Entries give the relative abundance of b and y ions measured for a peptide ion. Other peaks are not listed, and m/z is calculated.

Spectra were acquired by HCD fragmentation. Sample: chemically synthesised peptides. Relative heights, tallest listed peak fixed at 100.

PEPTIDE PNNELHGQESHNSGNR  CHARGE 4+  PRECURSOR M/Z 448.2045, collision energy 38
175.119  20 [y1]
212.103  27 [b2]
326.146  14 [b3]
342.662  21 [y6++]
346.183  25 [y3]
408.182  9 [y11+++]
433.215  66 [y4]
450.700  10 [y8++]
455.188  21 [b4]
543.240  30 [y10++]
547.258  100 [y5]
611.769  23 [y11++]
684.317  20 [y6]
771.349  19 [y7]
900.392  19 [y8]
1085.472  27 [y10]

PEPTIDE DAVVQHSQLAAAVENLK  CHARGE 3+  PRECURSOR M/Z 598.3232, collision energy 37
147.113  24 [y1]
187.071  100 [b2]
260.197  22 [y2]
286.140  47 [b3]
301.679  1 [y5++]
337.198  1 [y6++]
372.716  1 [y7++]
374.240  37 [y3]
385.208  7 [b4]
433.212  4 [b8++]
489.754  5 [b9++]
503.282  43 [y4]
513.267  3 [b5]
525.272  3 [b10++]
602.351  41 [y5]
640.852  18 [y12++]
650.326  7 [b6]
673.388  44 [y6]
704.881  1 [y13++]
737.358  10 [b7]
744.425  53 [y7]
803.949  3 [y15++]
815.462  33 [y8]
865.416  27 [b8]
928.546  11 [y9]
978.500  8 [b9]
1049.537  4 [b10]
1056.605  5 [y10]
1120.575  1 [b11]
1143.637  14 [y11]
1280.696  4 [y12]

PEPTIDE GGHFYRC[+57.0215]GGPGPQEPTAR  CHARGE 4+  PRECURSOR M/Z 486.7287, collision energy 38
175.119  24 [y1]
222.632  20 [y4++]
246.156  8 [y2]
252.109  29 [b3]
347.204  20 [y3]
399.178  6 [b4]
439.690  7 [b7++]
444.257  100 [y4]
468.201  4 [b8++]
496.711  37 [b9++]
545.238  10 [b10++]
562.241  1 [b5]
573.299  17 [y5]
573.749  60 [b11++]
622.275  3 [b12++]
686.304  1 [b13++]
701.358  6 [y6]
718.342  3 [b6]
878.373  3 [b7]
935.394  3 [b8]
992.416  21 [b9]
1146.490  5 [b11]

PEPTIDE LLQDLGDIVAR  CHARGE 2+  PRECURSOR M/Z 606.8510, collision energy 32
175.119  27 [y1]
227.175  54 [b2]
246.156  16 [y2]
345.224  23 [y3]
355.234  14 [b3]
372.224  4 [y7++]
458.309  31 [y4]
470.261  23 [b4]
493.767  19 [y9++]
550.309  11 [y10++]
573.336  19 [y5]
583.345  3 [b5]
630.357  100 [y6]
743.441  42 [y7]
858.468  83 [y8]
986.527  68 [y9]
1099.611  6 [y10]

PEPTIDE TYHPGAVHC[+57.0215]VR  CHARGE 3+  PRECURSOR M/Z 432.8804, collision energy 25
175.119  2 [y1]
265.118  5 [b2]
274.187  1 [y2]
286.142  10 [y4++]
371.195  2 [y6++]
399.706  6 [y7++]
402.177  22 [b3]
434.218  11 [y3]
448.232  100 [y8++]
499.230  1 [b4]
516.761  39 [y9++]
571.277  10 [y4]
598.293  1 [y10++]
627.289  3 [b6]
670.345  2 [y5]
726.357  3 [b7]
741.382  2 [y6]
798.404  8 [y7]
895.457  4 [y8]